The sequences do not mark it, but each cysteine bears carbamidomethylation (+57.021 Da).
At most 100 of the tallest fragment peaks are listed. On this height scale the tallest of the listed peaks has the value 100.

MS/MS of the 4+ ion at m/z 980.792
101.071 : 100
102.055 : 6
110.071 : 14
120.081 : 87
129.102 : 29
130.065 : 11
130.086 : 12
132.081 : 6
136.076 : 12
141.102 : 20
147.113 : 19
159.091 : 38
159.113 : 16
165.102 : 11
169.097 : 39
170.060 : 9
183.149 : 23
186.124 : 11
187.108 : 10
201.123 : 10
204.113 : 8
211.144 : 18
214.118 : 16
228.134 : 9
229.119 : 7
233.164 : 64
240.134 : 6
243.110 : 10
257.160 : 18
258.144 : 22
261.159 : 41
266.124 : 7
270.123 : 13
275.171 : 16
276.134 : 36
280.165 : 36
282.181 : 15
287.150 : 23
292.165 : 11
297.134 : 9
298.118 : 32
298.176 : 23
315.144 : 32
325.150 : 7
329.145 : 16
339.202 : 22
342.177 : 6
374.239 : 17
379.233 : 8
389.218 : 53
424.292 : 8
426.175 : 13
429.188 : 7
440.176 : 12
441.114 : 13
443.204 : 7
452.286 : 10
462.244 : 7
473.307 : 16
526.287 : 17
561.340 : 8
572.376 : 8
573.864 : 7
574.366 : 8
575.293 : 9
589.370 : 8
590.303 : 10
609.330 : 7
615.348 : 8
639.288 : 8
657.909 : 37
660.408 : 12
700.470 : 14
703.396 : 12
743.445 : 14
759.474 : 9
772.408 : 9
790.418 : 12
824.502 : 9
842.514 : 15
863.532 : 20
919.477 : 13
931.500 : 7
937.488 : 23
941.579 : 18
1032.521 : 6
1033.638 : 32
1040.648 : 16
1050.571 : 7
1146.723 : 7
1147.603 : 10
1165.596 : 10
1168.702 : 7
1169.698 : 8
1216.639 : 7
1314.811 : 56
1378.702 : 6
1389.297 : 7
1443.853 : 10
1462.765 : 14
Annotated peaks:
147.113	y1 +K
275.171	y2 +Q
374.239	y3 +V
473.307	y4 +V
572.376	y5 +V
700.470	y6 +K
863.532	y7 +Y
1033.638	y9 +GI
1146.723	y10 +L
573.864	y10²⁺
1314.811	y12 +PA
657.909	y12²⁺
1443.853	y13 +E
261.159	b2 +IF
389.218	b3 +Q
575.293	b4 +W
129.102	y1-H2O
130.086	y1-NH3
257.160	y2-H2O
258.144	y2-NH3
1032.521	b18-NH3²⁺
1378.702	b25-H2O²⁺
233.164	a2
228.134	GGL internal
280.165	PLS-H2O internal
282.181	PAL internal
298.176	PLS internal
329.145	NVD internal
339.202	PALG internal
342.177	QNV internal
429.188	WQN internal
443.204	QWQ internal
452.286	PALGI internal
462.244	PGGLH internal
526.287	PLSVE internal
590.303	PGGLHQ internal
615.348	PALGIY internal
101.071	immonium Q
102.055	immonium E
110.071	immonium H
120.081	immonium F
136.076	immonium Y
159.091	immonium W
574.366	y10²⁺ M+1
Ranking: {"IFQWQNVDLPGGLHQLSFPLSVEPALGIYKVVVQK": "fairly confident, 90%"}
Mods: none
Formula: C186H287N45O48
Calculated monoisotopic mass: 3919.1400 Da
Intensity explained: 57%
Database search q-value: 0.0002
Measured neutral mass: 3919.139 Da

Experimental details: This sample is of Rattus norvegicus origin. Sample conditions: method: nanoLC-MS/MS, data-dependent acquisition, label-free. Cleaved with trypsin.